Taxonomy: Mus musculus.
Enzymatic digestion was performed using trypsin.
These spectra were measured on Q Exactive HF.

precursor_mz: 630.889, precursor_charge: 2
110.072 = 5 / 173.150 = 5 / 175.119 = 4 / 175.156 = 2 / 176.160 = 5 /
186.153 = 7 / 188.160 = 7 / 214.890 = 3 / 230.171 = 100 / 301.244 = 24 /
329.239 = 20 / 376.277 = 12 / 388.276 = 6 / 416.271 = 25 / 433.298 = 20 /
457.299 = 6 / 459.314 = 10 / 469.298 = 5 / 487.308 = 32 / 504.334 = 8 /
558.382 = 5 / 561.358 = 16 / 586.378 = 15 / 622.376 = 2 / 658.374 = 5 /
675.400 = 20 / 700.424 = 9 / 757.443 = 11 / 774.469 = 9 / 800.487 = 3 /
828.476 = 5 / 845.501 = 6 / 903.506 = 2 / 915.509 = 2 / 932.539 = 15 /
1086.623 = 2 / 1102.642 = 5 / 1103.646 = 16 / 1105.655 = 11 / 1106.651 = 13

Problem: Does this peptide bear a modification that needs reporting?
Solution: Yes. Modification list: a TMT 6/10/11-plex tag on the N-terminus and a TMT 6/10/11-plex tag on K9.

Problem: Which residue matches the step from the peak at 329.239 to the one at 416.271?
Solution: Between the peaks lies a gap of 87.032, matching serine (S), for which the residue mass is 87.032.

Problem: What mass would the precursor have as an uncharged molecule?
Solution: (m/z − 1.00728) × 2 = 1259.763 Da.

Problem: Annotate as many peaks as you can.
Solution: 230.171 whole tag, 301.244 a1, 329.239 b1, 376.277 y1, 388.276 a2, 416.271 b2, 433.298 y2, 459.314 a3, 469.298 b3-H2O, 487.308 b3, 504.334 y3, 558.382 a4, 561.358 y4, 586.378 b4, 622.376 precursor-NH3++, 658.374 y5-NH3, 675.400 y5, 700.424 b5, 757.443 b6, 774.469 y6, 800.487 a7, 828.476 b7, 845.501 y7, 915.509 y8-NH3, 932.539 y8

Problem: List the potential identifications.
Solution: (+229.16)-VSAVNGAGK(+229.16)
Match probability: 0.99
Alternative assignments: -

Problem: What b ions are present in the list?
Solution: b1, b2, b3, b4, b5, b6 and b7.

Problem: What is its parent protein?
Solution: Titin (Ttn, A2ASS6), residues 30117 to 30125.

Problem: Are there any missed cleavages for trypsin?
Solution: None.

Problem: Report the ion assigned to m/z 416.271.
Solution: It is b2 at m/z 416.271: the first 2 residues (VS), charge 1+.